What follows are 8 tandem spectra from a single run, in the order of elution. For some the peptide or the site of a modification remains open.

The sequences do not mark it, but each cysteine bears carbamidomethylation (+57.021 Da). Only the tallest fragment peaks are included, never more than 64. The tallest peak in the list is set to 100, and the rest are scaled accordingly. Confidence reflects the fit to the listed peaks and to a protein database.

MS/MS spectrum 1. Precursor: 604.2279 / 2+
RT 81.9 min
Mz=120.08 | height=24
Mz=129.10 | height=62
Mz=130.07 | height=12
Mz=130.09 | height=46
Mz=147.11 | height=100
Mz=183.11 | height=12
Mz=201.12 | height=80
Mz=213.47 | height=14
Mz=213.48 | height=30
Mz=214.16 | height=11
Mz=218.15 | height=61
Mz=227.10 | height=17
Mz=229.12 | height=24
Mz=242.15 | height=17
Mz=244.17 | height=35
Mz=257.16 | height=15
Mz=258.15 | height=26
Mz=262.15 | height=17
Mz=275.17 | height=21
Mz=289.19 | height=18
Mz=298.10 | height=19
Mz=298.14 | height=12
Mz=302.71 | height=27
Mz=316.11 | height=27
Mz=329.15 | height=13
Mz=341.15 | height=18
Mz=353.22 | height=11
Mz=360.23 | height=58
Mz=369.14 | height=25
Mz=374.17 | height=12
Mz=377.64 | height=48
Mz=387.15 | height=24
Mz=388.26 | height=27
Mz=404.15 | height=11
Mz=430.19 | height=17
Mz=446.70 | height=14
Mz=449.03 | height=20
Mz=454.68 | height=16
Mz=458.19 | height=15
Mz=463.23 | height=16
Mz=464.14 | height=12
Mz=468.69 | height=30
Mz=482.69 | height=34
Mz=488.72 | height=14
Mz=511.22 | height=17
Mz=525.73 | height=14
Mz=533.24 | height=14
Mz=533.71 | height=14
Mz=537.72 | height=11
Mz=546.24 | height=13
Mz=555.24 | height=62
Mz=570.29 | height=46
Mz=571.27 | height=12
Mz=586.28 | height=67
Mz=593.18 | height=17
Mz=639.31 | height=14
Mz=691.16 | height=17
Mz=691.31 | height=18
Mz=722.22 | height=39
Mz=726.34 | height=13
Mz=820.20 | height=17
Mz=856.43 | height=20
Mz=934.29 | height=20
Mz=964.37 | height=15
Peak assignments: nothing assigned
Candidate: not identified

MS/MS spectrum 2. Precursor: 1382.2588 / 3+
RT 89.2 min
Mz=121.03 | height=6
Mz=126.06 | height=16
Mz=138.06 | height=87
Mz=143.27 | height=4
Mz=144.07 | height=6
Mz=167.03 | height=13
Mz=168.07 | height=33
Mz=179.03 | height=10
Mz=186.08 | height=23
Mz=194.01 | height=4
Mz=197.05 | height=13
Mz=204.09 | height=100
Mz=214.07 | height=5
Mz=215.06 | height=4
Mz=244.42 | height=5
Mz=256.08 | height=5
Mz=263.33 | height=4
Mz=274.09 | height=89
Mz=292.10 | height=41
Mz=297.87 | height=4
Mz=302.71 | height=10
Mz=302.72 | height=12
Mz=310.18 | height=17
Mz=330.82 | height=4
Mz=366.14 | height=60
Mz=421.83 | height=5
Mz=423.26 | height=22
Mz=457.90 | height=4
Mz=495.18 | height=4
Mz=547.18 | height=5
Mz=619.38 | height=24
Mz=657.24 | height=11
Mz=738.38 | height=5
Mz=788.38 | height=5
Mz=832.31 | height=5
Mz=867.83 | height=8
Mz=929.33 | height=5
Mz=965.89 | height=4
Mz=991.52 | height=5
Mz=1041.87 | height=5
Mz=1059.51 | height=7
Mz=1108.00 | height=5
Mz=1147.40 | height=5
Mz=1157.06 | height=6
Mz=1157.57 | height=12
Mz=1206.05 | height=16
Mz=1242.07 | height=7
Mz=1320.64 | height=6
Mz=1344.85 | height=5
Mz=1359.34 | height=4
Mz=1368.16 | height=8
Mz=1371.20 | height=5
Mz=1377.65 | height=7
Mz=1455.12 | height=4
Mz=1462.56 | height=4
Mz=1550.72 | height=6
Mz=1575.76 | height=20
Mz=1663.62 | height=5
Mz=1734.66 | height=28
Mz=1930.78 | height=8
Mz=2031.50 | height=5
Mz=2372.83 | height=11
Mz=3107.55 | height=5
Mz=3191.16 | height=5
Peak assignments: b17 = 1734.66, y5 = 619.38, y3 = 423.26, y14 = 1575.76, y2 = 310.18, y22++ = 1206.05, y22-H3PO4++ M+1 = 1157.57, b12-H2O++ = 657.24, b17++ = 867.83, b19 = 1930.78, y12 = 1377.65, y11 = 1320.64, y22-H3PO4++ = 1157.06, y14++ = 788.38, b16 = 1663.62, y20++ = 1108.00, b10 = 1147.40, b16++ = 832.31, b8 = 929.33, y8 = 991.52, b19++ = 965.89
Candidate: ICDGHGCEAM(ox)SPSSSAAPVSSGLQS(ph)PTGDDVDEQPVIYK
Certainty: 85%
Lower-ranked matches: another sequence or form 15%
Mods: oxidation on M10 and phosphorylation on S25; Mass error: +3.9 ppm; Organism: Homo sapiens

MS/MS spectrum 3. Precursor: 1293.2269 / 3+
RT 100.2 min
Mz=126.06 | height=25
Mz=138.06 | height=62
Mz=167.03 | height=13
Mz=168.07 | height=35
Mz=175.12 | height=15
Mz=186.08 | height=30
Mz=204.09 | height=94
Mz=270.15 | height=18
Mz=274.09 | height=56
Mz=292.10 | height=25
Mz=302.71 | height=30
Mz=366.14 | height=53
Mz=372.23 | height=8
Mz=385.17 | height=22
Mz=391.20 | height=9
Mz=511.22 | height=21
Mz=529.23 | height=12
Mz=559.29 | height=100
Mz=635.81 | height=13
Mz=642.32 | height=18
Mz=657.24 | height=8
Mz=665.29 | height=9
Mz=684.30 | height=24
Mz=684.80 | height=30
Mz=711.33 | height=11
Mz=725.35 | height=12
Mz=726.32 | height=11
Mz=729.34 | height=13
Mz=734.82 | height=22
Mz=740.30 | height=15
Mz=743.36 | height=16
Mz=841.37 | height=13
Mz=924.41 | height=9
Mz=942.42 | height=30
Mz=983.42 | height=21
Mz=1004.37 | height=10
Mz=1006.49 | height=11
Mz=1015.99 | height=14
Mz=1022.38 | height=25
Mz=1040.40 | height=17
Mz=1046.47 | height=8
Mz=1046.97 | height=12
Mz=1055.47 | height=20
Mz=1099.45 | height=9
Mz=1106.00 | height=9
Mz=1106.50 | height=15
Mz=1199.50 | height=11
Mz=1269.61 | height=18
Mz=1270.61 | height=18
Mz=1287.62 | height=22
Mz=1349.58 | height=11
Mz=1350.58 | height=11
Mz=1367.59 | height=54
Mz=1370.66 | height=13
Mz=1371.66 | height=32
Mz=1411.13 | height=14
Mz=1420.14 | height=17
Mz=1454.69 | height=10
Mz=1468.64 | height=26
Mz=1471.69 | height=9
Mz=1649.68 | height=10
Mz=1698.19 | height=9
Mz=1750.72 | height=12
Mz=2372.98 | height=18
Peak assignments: y5 = 559.29, y13 = 1367.59, b11-H3PO4 = 942.42, y13++ M+1 = 684.80, y14 = 1468.64, b11-H2O = 1022.38, y13++ = 684.30, int PATD = 385.17, y14++ = 734.82, y9 = 983.42, y21++ = 1055.47, int PAT = 270.15, y13-H3PO4 M+1 = 1270.61, y6-H3PO4 = 642.32, y13-H3PO4 = 1269.61, b11 = 1040.40, y22++ M+1 = 1106.50, y6 = 740.30, y1 = 175.12, y29-NH3++ = 1411.13, y14-H3PO4 = 1370.66, b10-H3PO4 = 841.37, int PATDGS = 529.23, y21-H2O++ M+1 = 1046.97, b19-H2O = 1750.72, y13-H2O M+1 = 1350.58, y11 = 1199.50, y13-H2O = 1349.58, y21-H3PO4++ = 1006.49, b18-H2O = 1649.68, y3 = 391.20, y22++ = 1106.00, y21-H2O++ = 1046.47
Candidate: SAT(ph)PATDGSATPATDGSVTPATDGSITPATDGSVT(ph)PATDR
Certainty: 35%
Lower-ranked matches: S(ph)ATPATDGSATPATDGSVTPATDGSITPATDGSVT(ph)PATDR 25%; SATPATDGS(ph)ATPATDGSVTPATDGSITPATDGSVT(ph)PATDR 15%; SATPAT(ph)DGSATPATDGSVTPATDGSITPATDGSVT(ph)PATDR 10%
The peaks do not settle the modification site.
Organism: Homo sapiens

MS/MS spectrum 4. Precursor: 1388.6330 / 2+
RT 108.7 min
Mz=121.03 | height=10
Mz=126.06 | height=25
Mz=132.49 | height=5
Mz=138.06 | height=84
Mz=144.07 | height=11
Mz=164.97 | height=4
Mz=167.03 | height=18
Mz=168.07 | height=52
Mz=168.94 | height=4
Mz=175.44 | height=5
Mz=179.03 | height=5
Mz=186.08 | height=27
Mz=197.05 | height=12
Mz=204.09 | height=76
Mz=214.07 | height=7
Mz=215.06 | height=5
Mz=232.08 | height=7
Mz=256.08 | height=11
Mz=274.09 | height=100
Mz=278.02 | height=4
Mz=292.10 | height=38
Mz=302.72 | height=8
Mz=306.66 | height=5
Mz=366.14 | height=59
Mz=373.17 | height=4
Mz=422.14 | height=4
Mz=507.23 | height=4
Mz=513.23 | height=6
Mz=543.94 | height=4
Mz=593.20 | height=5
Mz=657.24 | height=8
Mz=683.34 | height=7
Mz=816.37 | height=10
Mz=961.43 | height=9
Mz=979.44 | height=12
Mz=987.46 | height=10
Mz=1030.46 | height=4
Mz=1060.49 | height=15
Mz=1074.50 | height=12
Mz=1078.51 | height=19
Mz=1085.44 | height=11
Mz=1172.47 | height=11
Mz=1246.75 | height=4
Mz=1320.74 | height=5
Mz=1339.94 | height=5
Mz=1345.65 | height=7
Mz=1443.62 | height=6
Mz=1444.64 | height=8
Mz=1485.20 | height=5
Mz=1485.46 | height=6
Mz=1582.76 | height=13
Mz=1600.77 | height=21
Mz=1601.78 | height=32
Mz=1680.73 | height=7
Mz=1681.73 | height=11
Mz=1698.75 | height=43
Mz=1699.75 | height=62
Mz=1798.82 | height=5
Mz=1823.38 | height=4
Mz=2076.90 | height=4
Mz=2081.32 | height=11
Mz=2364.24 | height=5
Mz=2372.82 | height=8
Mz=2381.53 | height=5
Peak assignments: y16 M+1 = 1699.75, y16 = 1698.75, y16-H3PO4 M+1 = 1601.78, y16-H3PO4 = 1600.77, b10 = 1078.51, b10-H2O = 1060.49, y10-H3PO4 = 1074.50, b9 = 979.44, y10 = 1172.47, y9 = 1085.44, y16-NH3 = 1681.73, b8 = 816.37, y9-H3PO4 = 987.46, b9-H2O = 961.43, y13 M+1 = 1444.64, b7-H2O = 683.34, y13-H3PO4 = 1345.65, y16-H2O = 1680.73, b5-H2O = 513.23, y13 = 1443.62, y3-H2O = 373.17
Candidate: TEATQGLDYVPSAGTISPTSS(ph)LEEDK
Certainty: 35%
Lower-ranked matches: TEATQGLDYVPSAGTISPTS(ph)SLEEDK 15%; TEATQGLDYVPSAGTISPT(ph)SSLEEDK 5%; another sequence or form 45%
The peaks do not settle the modification site.

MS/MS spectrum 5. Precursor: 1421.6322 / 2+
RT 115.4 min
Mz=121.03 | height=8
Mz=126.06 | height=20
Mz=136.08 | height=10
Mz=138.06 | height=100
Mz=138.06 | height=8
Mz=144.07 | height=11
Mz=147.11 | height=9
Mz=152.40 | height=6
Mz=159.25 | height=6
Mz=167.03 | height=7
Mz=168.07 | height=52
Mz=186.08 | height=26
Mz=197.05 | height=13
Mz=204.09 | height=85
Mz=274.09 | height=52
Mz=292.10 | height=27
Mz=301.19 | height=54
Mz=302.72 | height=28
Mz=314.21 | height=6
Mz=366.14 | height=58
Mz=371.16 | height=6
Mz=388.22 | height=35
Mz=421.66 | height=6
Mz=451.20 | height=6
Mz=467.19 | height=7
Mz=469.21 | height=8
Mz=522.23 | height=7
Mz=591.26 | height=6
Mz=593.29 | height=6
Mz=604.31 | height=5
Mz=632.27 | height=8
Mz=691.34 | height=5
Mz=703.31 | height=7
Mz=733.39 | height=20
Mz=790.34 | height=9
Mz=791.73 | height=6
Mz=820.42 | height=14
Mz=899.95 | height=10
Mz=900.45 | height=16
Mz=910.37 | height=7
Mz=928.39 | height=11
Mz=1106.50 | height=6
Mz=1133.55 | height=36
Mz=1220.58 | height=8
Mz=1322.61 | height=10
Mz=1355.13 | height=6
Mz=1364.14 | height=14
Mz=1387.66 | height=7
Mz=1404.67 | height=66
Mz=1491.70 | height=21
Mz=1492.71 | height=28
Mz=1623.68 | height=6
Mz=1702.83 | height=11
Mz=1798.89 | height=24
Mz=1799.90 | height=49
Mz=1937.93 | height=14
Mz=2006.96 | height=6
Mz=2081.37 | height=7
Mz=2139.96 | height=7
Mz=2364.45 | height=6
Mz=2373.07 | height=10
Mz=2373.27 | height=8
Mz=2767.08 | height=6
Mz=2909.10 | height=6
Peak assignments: y14 = 1404.67, y3 = 301.19, y18 M+1 = 1799.90, y11 = 1133.55, y4 = 388.22, y15 M+1 = 1492.71, y18 = 1798.89, y15 = 1491.70, y7 = 733.39, y18++ M+1 = 900.45, y8 = 820.42, imm. Y = 136.08, y18++ = 899.95, b7 = 790.34, y1 = 147.11, b5 = 632.27, int SYFA = 469.21, y12 = 1220.58, y21 = 2139.96, b4-H2O = 467.19, b6 = 703.31
Candidate: AYSYFASSS(ph)PPLSPSSPSESPTFSPGK
Certainty: 80%
Lower-ranked matches: AYSYFASS(ph)SPPLSPSSPSESPTFSPGK 20%
The peaks do not settle the modification site.
Organism: Homo sapiens

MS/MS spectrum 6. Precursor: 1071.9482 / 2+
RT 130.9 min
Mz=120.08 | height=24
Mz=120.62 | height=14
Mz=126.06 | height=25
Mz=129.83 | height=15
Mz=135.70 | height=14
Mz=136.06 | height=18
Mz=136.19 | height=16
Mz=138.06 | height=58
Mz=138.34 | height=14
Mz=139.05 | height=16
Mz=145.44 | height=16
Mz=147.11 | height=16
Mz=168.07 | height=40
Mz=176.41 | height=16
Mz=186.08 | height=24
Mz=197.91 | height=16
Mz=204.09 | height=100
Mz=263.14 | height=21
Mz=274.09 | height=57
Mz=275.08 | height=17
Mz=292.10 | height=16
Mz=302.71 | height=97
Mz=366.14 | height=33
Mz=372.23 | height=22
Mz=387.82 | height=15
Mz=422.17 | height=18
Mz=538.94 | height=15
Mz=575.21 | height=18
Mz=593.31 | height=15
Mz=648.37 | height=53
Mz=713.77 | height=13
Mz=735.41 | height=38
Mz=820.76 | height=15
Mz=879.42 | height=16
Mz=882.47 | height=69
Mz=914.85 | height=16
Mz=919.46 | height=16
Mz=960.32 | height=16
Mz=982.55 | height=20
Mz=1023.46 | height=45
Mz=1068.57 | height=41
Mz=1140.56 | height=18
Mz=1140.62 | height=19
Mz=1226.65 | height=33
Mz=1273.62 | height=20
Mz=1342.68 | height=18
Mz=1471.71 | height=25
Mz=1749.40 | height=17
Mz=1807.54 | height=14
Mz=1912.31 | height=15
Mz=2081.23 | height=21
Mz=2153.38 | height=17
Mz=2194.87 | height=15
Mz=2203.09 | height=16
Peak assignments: y8 = 882.47, y6 = 648.37, y10 = 1068.57, y7 = 735.41, y12 = 1226.65, imm. F = 120.08, b5-H3PO4 = 575.21, y1 = 147.11
Candidate: FDS(ph)NEEDSASVFSPSFGLK
Certainty: 85%
Lower-ranked matches: another sequence or form 15%
Mods: phosphorylation on S3; Mass error: -0.6 ppm; Organism: Homo sapiens

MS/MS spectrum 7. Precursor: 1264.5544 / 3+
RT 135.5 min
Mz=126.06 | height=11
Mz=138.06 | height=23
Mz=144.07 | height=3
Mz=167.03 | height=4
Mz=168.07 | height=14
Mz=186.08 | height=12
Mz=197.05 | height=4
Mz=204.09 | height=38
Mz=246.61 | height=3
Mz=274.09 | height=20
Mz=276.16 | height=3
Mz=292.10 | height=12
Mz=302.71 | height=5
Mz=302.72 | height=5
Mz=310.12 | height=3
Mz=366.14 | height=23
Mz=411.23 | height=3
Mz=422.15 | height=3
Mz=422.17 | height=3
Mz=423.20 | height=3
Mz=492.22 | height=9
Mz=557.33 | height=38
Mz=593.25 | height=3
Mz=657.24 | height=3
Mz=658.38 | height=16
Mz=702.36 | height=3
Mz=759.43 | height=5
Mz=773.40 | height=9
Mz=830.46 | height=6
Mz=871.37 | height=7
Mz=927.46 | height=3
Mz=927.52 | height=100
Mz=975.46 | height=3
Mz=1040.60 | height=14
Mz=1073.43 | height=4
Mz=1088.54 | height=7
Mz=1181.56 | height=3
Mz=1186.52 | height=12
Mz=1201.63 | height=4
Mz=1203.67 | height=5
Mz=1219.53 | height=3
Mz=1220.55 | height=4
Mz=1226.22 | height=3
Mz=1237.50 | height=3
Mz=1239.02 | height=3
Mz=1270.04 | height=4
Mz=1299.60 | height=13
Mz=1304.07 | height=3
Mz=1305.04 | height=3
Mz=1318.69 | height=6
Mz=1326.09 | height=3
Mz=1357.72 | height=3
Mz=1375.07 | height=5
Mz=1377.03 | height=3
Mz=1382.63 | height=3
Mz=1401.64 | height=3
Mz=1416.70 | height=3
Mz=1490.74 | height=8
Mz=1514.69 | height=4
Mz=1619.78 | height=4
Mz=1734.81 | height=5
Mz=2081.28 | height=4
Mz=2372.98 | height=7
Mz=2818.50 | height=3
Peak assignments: y9 = 927.52, y5 = 557.33, y6 = 658.38, y10 = 1040.60, b12 = 1299.60, b11 = 1186.52, b3-H2O = 292.10, b8-H3PO4 = 773.40, b5-H3PO4 = 492.22, y14 = 1490.74, b8 = 871.37, b11-H3PO4 = 1088.54, y12 = 1318.69, y8 = 830.46, y7 = 759.43, y16 = 1734.81, y11 = 1203.67, b10 = 1073.43, b14 = 1514.69, b12-H3PO4 = 1201.63, y15 = 1619.78, b4 = 423.20, b10-H3PO4 = 975.46, b3 = 310.12, int PALE = 411.23, b13-H2O = 1382.63, b14-H3PO4 = 1416.70, b7-H3PO4 = 702.36, y2 = 276.16
Candidate: GHDLS(ph)PLASDILTNTS(ph)GSMDEGDDYLPATTPALEK
Certainty: 45%
Lower-ranked matches: GHDLS(ph)PLASDILTNTSGS(ph)MDEGDDYLPATTPALEK 30%; GHDLS(ph)PLASDILTNT(ph)SGSMDEGDDYLPATTPALEK 15%
The peaks do not settle the modification site.
Organism: Homo sapiens

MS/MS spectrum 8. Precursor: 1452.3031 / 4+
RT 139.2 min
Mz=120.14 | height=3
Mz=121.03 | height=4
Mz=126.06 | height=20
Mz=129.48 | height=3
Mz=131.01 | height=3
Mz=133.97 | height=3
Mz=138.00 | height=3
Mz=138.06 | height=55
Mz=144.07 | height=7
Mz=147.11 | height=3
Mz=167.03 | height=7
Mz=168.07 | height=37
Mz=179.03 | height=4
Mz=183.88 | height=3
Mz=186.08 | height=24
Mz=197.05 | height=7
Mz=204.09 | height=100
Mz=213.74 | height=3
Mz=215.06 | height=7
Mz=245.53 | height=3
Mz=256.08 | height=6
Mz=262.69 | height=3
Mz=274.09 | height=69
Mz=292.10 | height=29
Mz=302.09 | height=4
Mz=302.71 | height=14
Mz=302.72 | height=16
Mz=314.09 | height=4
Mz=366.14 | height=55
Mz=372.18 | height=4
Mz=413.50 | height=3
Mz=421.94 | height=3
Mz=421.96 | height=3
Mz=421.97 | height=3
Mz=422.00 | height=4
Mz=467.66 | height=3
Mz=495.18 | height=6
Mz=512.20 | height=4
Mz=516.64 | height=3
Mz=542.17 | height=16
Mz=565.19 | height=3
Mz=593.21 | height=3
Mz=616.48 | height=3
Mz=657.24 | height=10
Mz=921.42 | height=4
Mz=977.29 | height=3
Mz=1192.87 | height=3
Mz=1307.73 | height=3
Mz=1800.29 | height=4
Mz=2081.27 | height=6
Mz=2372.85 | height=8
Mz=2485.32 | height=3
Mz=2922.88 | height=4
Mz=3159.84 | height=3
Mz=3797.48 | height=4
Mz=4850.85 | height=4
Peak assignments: nothing assigned
Candidate: not identified

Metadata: organism=Homo sapiens. Sample details: material: brain tissue, perirhinal cortex; clinical group: Alzheimer's disease (Braak stage III-IV); extract: Fe(III)-IMAC phosphopeptide enrichment. Digestion was done with trypsin. For these measurements the instrument was Q Exactive HF and fragmentation was done by HCD.